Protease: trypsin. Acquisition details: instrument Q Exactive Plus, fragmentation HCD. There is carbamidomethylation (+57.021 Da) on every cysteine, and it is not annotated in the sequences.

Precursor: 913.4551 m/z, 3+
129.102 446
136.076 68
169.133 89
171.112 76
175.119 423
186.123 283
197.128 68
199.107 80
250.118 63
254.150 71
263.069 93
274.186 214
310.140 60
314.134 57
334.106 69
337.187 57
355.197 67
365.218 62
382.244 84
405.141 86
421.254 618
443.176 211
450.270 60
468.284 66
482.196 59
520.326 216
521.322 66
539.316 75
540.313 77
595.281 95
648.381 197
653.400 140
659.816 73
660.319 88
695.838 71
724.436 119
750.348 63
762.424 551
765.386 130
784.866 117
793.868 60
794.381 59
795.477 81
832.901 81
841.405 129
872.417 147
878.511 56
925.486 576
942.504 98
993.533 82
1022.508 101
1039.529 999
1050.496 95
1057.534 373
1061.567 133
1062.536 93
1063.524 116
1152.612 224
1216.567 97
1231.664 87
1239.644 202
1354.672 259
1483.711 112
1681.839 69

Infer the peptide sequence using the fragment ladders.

With a charge of 3+, the precursor at m/z 913.4551 amounts to 2737.343 Da as a neutral molecule.

y ions, from the C-terminus, starting at water plus a proton (19.018):
y1 175.119: +156.101 = R
y2 274.186: +99.067 = V
y3 421.254: +147.068 = F
y4 520.326: +99.072 = V
y5 648.381: +128.055 = Q
y6 762.424: +114.043 = N
y7 925.486: +163.062 = Y
y8 1039.529: +114.043 = N
y9 1152.612: +113.083 = L/I
y10 1239.644: +87.032 = S
y11 1354.672: +115.028 = D
y12 1483.711: +129.039 = E
End of the y ladder to MH+: 1254.64 = a gap (residues unknown)

Take a proton (1.007) as the start and read the b series from the N-terminus:
b2 186.123: +185.116 = a gap (could be G + K, in either order)
b4 382.244: +196.121 = a gap (could be P + V, in either order)
b6 540.313: +158.069 = a gap (could be A + S, or G + T, in either order)
b7 653.400: +113.087 = L/I
b8 724.436: +71.036 = A
b9 795.477: +71.041 = A
b10 942.504: +147.027 = M(+15.99)
b11 1057.534: +115.030 = D

Between the cleavages of b 1057.534 and y 1483.711, by the precursor mass: 198.11 = a gap (could be P + T, in either order)

What the steps support is <185.116><196.121><158.069>LAAM[+15.9949]D<198.11>EDSLNYNQVFVR; they leave the rest open. L stands for leucine or isoleucine, which have the same mass.

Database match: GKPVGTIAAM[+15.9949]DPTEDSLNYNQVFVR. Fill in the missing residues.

- GK: calculated 185.116, observed 185.116
- PV: calculated 196.121, observed 196.121
- GT: calculated 158.069, observed 158.069
- PT: calculated 198.100, observed 198.11
Its calculated mass is 2737.338 Da, and the precursor gives 2737.343.

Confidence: confident
Annotation: immonium Y at 136.076, internal PV-CO at 169.133, internal PT-CO at 171.112, y1 at 175.119, b2 at 186.123, internal PV at 197.128, internal PT at 199.107, internal PVG at 254.150, internal M[+15.9949]D at 263.069, y2 at 274.186, internal DPT at 314.134, internal AM[+15.9949]D at 334.106, internal PVGT at 355.197, b4-NH3 at 365.218, b4 at 382.244, internal AAM[+15.9949]D at 405.141, y3 at 421.254, internal DPTE at 443.176, internal PVGTI at 468.284, y4 at 520.326, internal PVGTIA at 539.316, b6 at 540.313, y5 at 648.381, b7 at 653.400, b8 at 724.436, b15++ at 750.348, y6 at 762.424, b16-H2O++ at 784.866, b16++ at 793.868, b9 at 795.477, y14-NH3++ at 832.901, y14++ at 841.405, b10-CH4SO at 878.511, y7 at 925.486, b10 at 942.504, b11-CH4SO at 993.533, y8-NH3 at 1022.508, y8 at 1039.529, b11 at 1057.534, y9 at 1152.612, y10 at 1239.644, y11 at 1354.672, y12 at 1483.711